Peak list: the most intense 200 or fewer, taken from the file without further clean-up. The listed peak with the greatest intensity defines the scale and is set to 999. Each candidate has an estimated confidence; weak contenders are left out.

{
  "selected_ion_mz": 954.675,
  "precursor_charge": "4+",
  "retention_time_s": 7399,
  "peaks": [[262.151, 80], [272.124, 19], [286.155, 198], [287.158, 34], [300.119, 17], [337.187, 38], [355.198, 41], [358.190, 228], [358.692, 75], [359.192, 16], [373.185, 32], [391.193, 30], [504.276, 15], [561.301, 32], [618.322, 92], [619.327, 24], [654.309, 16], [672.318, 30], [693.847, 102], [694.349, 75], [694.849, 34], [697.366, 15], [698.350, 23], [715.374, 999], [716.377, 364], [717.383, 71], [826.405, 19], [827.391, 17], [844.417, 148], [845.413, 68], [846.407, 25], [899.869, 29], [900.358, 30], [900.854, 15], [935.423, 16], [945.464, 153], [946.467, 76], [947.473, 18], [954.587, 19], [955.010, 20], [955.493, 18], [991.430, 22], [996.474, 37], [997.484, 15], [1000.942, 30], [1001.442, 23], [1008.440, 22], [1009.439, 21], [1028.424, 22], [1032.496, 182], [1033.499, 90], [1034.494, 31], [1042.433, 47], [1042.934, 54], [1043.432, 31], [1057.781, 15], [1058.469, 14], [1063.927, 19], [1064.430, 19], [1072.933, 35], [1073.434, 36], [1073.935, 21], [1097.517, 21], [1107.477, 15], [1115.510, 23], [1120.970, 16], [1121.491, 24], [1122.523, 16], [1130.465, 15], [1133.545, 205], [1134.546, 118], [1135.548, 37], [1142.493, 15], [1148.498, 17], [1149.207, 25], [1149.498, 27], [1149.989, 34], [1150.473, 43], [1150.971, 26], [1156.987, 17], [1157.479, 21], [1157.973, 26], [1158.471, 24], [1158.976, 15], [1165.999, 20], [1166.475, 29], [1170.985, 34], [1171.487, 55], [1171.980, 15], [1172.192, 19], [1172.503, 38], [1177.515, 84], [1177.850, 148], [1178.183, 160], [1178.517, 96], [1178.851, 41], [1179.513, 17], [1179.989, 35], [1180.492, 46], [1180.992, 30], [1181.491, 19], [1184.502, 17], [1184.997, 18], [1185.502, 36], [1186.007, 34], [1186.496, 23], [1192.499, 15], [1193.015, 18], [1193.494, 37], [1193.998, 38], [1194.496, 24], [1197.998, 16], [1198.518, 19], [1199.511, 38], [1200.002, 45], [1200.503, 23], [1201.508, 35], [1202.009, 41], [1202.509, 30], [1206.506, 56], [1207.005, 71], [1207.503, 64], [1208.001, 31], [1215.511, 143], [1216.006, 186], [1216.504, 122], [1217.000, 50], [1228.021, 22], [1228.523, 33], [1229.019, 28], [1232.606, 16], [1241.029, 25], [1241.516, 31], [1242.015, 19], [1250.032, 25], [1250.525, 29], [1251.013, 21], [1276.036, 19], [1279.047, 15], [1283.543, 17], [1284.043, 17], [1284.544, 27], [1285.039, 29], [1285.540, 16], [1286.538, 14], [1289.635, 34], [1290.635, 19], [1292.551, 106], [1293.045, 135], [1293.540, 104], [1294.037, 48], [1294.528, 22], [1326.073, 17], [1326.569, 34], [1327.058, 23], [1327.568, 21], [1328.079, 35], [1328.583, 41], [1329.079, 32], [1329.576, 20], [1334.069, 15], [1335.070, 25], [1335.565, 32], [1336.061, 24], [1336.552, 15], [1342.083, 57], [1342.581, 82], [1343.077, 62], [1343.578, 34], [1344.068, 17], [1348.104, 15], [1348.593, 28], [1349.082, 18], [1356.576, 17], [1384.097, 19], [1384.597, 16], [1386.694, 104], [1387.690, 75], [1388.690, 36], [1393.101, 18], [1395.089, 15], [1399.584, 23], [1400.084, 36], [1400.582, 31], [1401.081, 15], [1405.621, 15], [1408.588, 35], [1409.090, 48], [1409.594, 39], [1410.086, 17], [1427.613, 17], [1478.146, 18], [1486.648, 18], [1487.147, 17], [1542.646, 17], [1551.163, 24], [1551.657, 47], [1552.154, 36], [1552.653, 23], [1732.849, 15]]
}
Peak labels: 262.151 [y(2) +SR], 391.193 [y(3) +E], 504.276 [y(4) +L], 561.301 [y(5) +G], 618.322 [y(6) +G], 715.374 [y(7) +P], 358.190 [y(7)^2], 844.417 [y(8) +E], 945.464 [y(9) +T], 1032.496 [y(10) +S], 1133.545 [y(11) +T], 1232.606 [y(12) +V], 1289.635 [y(13) +G], 1386.694 [y(14) +P], 693.847 [y(14)^2], 1732.849 [y(18)], 1058.469 [y(21)^2 +VMD[+37.9559]], 1348.104 [y(26)^2], 286.155 [b(2) +VW], 373.185 [b(3) +S], 1008.440 [b(9)], 697.366 [y(7)-H2O], 698.350 [y(7)-NH3], 826.405 [y(8)-H2O], 827.391 [y(8)-NH3], 355.198 [PGVT internal], 287.158 [b(2)+i], 358.692 [y(7)^2+i], 359.192 [y(7)^2+2i], 619.327 [y(6)+i], 694.349 [y(14)^2+i], 694.849 [y(14)^2+2i], 716.377 [y(7)+i], 717.383 [y(7)+2i], 845.413 [y(8)+i], 946.467 [y(9)+i], 947.473 [y(9)+2i], 1009.439 [b(9)+i], 1033.499 [y(10)+i], 1034.494 [y(10)+2i], 1134.546 [y(11)+i], 1135.548 [y(11)+2i], 1290.635 [y(13)+i], 1387.690 [y(14)+i], 1388.690 [y(14)+2i]
Potential peptides:
1) VWSGTDAQYLGFNFNVMDSSTAPGVTSTEPGGLESR with a potassium ion in place of a proton (+37.956 Da) (unlocalised) - very likely
Neutral mass: 3814.671 Da

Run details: Proteolytic enzyme: trypsin. Mass spectrometer: Q Exactive.